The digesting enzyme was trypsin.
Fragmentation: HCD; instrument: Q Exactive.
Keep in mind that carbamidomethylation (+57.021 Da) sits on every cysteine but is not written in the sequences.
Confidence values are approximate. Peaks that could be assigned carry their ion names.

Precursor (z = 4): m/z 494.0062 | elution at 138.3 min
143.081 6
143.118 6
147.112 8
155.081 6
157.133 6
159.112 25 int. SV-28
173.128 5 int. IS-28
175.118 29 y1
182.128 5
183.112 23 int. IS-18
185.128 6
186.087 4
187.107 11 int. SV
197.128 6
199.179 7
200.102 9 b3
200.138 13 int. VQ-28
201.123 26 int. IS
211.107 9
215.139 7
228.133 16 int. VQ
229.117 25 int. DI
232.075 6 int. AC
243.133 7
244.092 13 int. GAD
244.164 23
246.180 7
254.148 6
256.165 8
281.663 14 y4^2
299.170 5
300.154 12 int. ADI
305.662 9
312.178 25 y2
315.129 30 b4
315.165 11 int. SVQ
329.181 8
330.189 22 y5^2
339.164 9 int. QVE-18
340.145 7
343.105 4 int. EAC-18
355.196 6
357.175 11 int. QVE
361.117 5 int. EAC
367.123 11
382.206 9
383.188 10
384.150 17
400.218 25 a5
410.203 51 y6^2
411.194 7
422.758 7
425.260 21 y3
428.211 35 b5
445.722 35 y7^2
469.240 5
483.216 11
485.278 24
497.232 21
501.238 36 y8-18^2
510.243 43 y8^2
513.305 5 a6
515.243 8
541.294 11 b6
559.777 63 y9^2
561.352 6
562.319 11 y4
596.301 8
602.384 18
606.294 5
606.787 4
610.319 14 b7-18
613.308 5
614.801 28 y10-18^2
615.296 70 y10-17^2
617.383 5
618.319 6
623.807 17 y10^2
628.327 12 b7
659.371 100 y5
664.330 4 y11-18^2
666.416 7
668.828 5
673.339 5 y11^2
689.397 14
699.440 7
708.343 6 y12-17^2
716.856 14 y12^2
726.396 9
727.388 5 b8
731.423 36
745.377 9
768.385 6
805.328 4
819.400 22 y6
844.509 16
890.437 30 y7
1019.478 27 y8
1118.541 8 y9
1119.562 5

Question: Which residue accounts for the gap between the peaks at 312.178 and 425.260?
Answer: Between the peaks lies a gap of 113.082, matching leucine or isoleucine (L/I), for which the residue mass is 113.084.

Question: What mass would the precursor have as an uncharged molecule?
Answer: Computed: 1971.996 Da. Method: (m/z − 1.00728) × 4.

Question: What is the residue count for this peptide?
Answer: 18 residues long.

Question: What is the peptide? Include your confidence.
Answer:
* AGADIISVQVEACPHLHR (prob. 0.99)
Probable second peptide in the scan: AAIETLLQK [z=2] - 143.08 b2, 147.11 y1, 256.17 b3, 602.38 y5, 731.42 y6, 844.51 y7